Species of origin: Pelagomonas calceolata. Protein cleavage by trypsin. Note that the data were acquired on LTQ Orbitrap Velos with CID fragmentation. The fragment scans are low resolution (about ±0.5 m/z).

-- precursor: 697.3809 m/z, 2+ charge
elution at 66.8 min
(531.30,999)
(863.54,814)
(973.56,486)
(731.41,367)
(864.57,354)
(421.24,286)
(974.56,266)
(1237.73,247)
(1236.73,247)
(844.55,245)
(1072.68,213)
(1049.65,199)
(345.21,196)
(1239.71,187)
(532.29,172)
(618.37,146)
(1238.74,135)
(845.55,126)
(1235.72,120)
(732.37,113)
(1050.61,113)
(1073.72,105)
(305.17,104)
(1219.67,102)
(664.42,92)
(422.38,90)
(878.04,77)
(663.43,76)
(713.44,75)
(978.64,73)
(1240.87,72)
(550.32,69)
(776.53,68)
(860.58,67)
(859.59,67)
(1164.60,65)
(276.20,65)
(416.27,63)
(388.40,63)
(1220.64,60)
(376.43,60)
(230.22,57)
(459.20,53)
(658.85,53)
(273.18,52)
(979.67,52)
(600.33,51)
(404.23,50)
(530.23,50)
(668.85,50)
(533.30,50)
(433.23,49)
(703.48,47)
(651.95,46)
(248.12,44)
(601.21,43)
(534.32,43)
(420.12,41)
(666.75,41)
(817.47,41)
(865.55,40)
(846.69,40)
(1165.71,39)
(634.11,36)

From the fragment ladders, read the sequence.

A neutral mass of 1392.747 Da follows from the precursor at m/z 697.3809 with charge 2+.

y series | from C-terminus | start H2O + H+ (19.018):
y(n) 421.24: +402.22 = an unread stretch
y(n) 550.32: +129.08 = E
y(n) 663.43: +113.11 = L/I
y(n) 776.53: +113.10 = L/I
y(n) 863.54: +87.01 = S
y(n) 978.64: +115.10 = D
y(n) 1049.65: +71.01 = A
Taking the last y ion from MH+ leaves 344.10 = D with the terminal +229.16

The b-ion series, read from the N-terminus, with a start of 1.007 (one proton):
b1 345.21: +344.20 = D with the terminal +229.16
b2 416.27: +71.06 = A
b3 531.30: +115.03 = D
b4 618.37: +87.07 = S
b5 731.41: +113.04 = L/I
b6 844.55: +113.14 = L/I
b7 973.56: +129.01 = E
b8 1072.68: +99.12 = V
b9 1219.67: +146.99 = F
MH+ - H2O - last b ion: 156.07 = R

Match = [TMT6plex]-DADSLLEVFR, mass (calc.) = 1392.745 Da. The ladders do not distinguish L from I.

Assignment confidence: 99%
Explained peaks:
mz,ion
305.17,y2-NH3+
345.21,b1+
388.40,a2+
404.23,y3-NH3+
416.27,b2+
421.24,y3+
422.38,y3+ 13C
531.30,b3+
550.32,y4+
600.33,b4-H2O+
618.37,b4+
663.43,y5+
703.48,a5+
713.44,b5-H2O+
731.41,b5+
732.37,b5+ 13C
776.53,y6+
844.55,b6+
863.54,y7+
864.57,y7+ 13C
973.56,b7+
974.56,b7+ 13C
978.64,y8+
979.67,y8+ 13C
1049.65,y9+
1050.61,y9+ 13C
1072.68,b8+
1073.72,b8+ 13C
1219.67,b9+
1220.64,b9+ 13C